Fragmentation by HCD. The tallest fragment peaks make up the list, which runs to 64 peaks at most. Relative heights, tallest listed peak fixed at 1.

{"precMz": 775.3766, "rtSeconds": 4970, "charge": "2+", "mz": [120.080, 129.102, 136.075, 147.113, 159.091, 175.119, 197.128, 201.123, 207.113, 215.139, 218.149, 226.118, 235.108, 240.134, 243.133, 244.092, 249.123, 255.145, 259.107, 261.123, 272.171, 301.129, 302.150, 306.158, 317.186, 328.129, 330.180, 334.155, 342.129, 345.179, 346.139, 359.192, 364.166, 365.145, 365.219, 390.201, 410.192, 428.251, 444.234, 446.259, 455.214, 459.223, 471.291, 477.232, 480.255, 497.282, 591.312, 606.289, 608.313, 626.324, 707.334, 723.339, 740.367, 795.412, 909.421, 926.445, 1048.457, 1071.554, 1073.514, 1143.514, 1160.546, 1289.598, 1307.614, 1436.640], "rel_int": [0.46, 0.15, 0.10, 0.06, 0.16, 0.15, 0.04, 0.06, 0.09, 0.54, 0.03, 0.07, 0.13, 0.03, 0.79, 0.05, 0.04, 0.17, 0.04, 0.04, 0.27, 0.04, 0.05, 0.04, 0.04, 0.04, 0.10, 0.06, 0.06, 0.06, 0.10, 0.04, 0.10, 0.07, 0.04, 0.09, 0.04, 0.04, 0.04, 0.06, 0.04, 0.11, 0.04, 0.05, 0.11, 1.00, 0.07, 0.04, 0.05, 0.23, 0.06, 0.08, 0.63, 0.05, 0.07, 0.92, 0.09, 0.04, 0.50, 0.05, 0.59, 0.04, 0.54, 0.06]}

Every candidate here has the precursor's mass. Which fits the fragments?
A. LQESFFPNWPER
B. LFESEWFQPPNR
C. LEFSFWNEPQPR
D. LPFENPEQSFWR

Candidate C. Count the b and y ions that match: 2 for A, 7 for B, 12 for C and 2 for D.

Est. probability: 0.99
Fragment ions:
ion	m/z
Imm-F	120.080
Imm-W	159.091
y1	175.119
int. FS-CO	207.113
a2	215.139
int. PQ	226.118
int. FS	235.108
b2	243.133
int. NE	244.092
y2-NH3	255.145
y2	272.171
int. WN	301.129
int. FW-CO	306.158
int. FW	334.155
b3	390.201
y7-NH3^2	455.214
b4-H2O	459.223
b4	477.232
y4-NH3	480.255
y4	497.282
b5-H2O	606.289
y5-H2O	608.313
y5	626.324
y6-NH3	723.339
y6	740.367
y7-NH3	909.421
y7	926.445
y8	1073.514
y9-NH3	1143.514
y9	1160.546
y10-H2O	1289.598
y10	1307.614